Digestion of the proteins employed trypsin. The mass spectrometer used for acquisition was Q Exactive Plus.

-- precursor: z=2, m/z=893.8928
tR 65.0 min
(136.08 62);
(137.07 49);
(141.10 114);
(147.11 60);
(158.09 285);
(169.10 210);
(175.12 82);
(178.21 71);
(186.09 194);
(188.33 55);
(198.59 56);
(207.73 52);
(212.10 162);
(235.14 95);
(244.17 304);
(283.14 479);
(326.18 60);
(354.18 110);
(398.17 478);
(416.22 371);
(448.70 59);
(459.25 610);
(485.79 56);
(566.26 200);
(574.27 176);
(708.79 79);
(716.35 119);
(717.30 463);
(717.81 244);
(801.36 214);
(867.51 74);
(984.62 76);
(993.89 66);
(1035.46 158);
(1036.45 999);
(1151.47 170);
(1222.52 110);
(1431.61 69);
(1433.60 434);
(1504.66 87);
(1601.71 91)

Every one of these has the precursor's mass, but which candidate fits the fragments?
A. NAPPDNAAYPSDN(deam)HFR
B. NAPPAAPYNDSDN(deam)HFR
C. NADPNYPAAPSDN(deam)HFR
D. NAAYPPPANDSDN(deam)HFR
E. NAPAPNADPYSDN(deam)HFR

E fits best. How many b and y ions match? 9 for A, 8 for B, 7 for C, 6 for D and 14 for E.

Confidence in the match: near certain
Peak assignments:
ion	m/z
y1	175.12
y3	459.25
y4	574.27
y8	1036.45
y9	1151.47
y10	1222.52
y12	1433.60
y12 2+	717.30
y13	1504.66
y14	1601.71
y14 2+	801.36
b2	186.09
b3	283.14
b4	354.18
y12-NH3 2+	708.79
a2	158.09
a4	326.18
int(AP-CO)	141.10
int(AP)	169.10
int(PN)	212.10
int(PNAD)	398.17
int(PAPNAD)	566.26
imm. Y	136.08